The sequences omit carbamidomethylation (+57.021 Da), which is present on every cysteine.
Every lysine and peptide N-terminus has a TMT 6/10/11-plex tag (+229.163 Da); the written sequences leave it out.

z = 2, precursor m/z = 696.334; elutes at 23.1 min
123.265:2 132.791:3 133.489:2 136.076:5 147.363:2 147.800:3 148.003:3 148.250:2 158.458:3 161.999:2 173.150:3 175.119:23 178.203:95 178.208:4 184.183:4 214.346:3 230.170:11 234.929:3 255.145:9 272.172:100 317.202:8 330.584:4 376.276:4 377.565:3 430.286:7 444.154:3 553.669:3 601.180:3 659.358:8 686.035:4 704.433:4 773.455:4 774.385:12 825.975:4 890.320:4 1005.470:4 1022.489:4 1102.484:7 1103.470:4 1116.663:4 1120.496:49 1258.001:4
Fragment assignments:
* 175.119 = y1 +R
* 272.172 = y2 +P
* 317.202 = b1 +S
* 430.286 = b2 +I
* 659.358 = b4 +ND
* 774.385 = b5 +D
* 1005.470 = b8 +GSS
* 1120.496 = b9 +D
* 255.145 = y2-NH3
* 1102.484 = b9-H2O
* 1103.470 = b9-NH3
* 230.170 = cleaved tag
Peptide candidates:
1) SINDDGSSDPR: confident, 99%
Modifications: only the fixed ones | Molecular formula: C52[13C]4H91N16[15N]O24 | Share of listed intensity explained: 56% | Cleavages seen: 7 of 10 | Protein match: Atrophin-1 (Atn1, O35126) | Protein's organism: Mus musculus | Measured neutral mass: 1390.653 Da | Order taken from the database: N3-D4, G6-S8

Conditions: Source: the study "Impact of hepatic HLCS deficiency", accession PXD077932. Source organism: Mus musculus. Sample details: run type: fraction series; material: liver; genotype: Hlcs floxed; time: 24 h fasted; tmt mix: eGFP-injected control and iCre-injected Hlcs liver knockout; fraction: 14. Peptides were generated by digestion with trypsin. Spectra were acquired by HCD fragmentation; the instrument was Orbitrap Fusion Lumos.